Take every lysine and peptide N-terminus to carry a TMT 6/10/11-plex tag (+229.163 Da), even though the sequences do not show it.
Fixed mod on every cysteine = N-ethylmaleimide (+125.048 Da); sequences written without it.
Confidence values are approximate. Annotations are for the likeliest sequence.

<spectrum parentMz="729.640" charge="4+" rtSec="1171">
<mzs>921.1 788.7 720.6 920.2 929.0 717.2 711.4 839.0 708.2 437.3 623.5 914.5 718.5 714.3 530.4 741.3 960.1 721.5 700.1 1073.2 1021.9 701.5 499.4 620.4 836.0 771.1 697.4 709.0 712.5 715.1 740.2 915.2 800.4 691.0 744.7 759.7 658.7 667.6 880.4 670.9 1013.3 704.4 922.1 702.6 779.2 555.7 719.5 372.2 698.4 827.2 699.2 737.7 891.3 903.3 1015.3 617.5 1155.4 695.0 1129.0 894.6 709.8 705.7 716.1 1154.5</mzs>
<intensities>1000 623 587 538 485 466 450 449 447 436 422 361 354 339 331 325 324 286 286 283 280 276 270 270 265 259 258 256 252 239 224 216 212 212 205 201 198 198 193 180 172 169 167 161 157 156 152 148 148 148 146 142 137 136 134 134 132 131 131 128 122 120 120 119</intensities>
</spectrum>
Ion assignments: 437.3 y7 2+, 530.4 y9 2+, 623.5 y11 2+, 658.7 y12 2+, 788.7 y15 2+, 839.0 y16 2+, 960.1 y18 2+, 1073.2 y20 2+, 499.4 b6 2+, 620.4 b8 2+, 670.9 b9 2+, 800.4 b12 2+, 836.0 b13 2+, 929.0 b15 2+, 1021.9 b17 2+
Best match: QQREPELETTGTAGEGEAAAAGKR
Conf.: 99%
Other contenders: none close
Modified residues: only the fixed ones
Matched intensity: 30%
Backbone bonds with an ion: 8 of 23
From protein: ATP-dependent RNA helicase DDX51 (Ddx51, Q6P9R1)
Species: Mus musculus
Neutral mass: 2914.531 Da

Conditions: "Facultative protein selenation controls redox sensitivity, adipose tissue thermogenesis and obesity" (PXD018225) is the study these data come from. Organism(s): Mus musculus. The proteins had been digested by trypsin. The spectra come from LTQ Orbitrap Velos, and fragmentation was by CID. MS2 resolution: low (0.5 m/z tolerance).